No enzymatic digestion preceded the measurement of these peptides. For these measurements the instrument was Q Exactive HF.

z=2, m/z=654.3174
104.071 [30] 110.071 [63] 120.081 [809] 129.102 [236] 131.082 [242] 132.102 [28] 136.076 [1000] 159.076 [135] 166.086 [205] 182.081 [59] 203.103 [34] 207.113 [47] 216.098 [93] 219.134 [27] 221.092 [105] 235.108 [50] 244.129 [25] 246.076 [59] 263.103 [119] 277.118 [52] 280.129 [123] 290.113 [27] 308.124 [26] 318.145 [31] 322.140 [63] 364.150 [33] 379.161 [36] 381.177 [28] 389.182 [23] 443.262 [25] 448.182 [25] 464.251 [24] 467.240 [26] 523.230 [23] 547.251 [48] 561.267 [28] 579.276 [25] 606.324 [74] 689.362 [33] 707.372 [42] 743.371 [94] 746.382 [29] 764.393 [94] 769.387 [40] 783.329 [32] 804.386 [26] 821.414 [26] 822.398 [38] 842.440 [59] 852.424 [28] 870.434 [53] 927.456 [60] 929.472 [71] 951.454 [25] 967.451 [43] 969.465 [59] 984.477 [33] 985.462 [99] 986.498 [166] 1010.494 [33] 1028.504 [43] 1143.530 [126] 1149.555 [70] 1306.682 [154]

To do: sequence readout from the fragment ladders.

The precursor at m/z 654.3174 with charge 2+ has a neutral mass of 1306.620 Da.

Series: y; read from: C-terminus; start: water plus a proton (19.018):
y1 166.086: +147.068 = F
y2 280.129: +114.043 = N
y3 381.177: +101.048 = T
y(n) 743.371: +362.194 = an open gap
y(n) 842.440: +99.069 = V
y(n) 929.472: +87.032 = S
y(n) 986.498: +57.026 = G
y(n) 1149.555: +163.057 = Y
How far from the last y ion to MH+? 158.07 = possibly A + S, or G + T

b ions, from the N-terminus, starting at a proton (1.007):
b2 159.076: +158.069 = possibly A + S, or G + T
b3 322.140: +163.064 = Y
b4 379.161: +57.021 = G
b(n) 764.393: +385.232 = an open gap
b(n) 927.456: +163.063 = Y
b(n) 1028.504: +101.048 = T
Final b -> MH+ less water: 261.11 = possibly F + N

b 764.393 plus y 743.371 differs from the neutral mass plus two protons by 199.13 = possibly A + K

What the steps support is <gap 158.069>YGSV<gap 199.13>YTNF; they leave the rest open.

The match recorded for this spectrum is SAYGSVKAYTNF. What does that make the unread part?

158.069 = SA (calculated 158.069)
199.13 = KA (calculated 199.132)
Peptide mass: 1306.619 Da (calculated).

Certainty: very high, 99%
Fragment assignments: imm(F) (120.081), a2 (131.082), imm(Y) (136.076), b2 (159.076), y1 (166.086), int AY-CO (207.113), int TN (216.098), int YG (221.092), int AY (235.108), int GSV (244.129), y2-NH3 (263.103), y2 (280.129), int YGS-H2O (290.113), int YGS (308.124), b3 (322.140), y3-NH3 (364.150), b4 (379.161), y3 (381.177), b5-H2O (448.182), int KAYT (464.251), b6-H2O (547.251), y6 (743.371), b8-H2O (746.382), b8 (764.393), y7 (842.440), b9 (927.456), y8 (929.472), y9-NH3 (969.465), y9 (986.498), b10-H2O (1010.494), b10 (1028.504), y10 (1149.555)